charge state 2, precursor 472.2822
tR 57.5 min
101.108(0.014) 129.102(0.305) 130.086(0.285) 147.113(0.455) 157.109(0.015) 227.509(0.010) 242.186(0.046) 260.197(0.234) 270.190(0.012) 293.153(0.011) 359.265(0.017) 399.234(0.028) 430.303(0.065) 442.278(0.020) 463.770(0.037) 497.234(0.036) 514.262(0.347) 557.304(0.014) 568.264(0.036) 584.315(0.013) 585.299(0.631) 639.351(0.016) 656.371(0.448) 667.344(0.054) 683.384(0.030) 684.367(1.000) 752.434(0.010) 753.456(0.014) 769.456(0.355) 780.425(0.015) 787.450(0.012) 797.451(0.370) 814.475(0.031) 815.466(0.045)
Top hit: RLEDAVLK (near certain, 99%)
Modifications: none; Monoisotopic mass: 942.5498 Da; Mass error: +0.0 ppm; Cleavages seen: 7 of 7; Order taken from the database: none
Fragment annotation: y1 (147.113), y2 (260.197), y3 (359.265), y4 (430.303), y7 (787.450), b2 (270.190), b3 (399.234), b4 (514.262), b5 (585.299), b5++ (293.153), b6 (684.367), b7 (797.451), y1-H2O (129.102), y1-NH3 (130.086), y2-H2O (242.186), b4-NH3 (497.234), b6-NH3 (667.344), b7-NH3 (780.425), a5 (557.304), a6 (656.371), a7 (769.456), prec-NH3++ (463.770), K immonium (101.108)

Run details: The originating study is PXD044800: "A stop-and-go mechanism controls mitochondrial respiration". Sample origin: Saccharomyces cerevisiae. Conditions of this sample: material: mitochondria. Proteins were digested with trypsin. Measured on Orbitrap Exploris 480.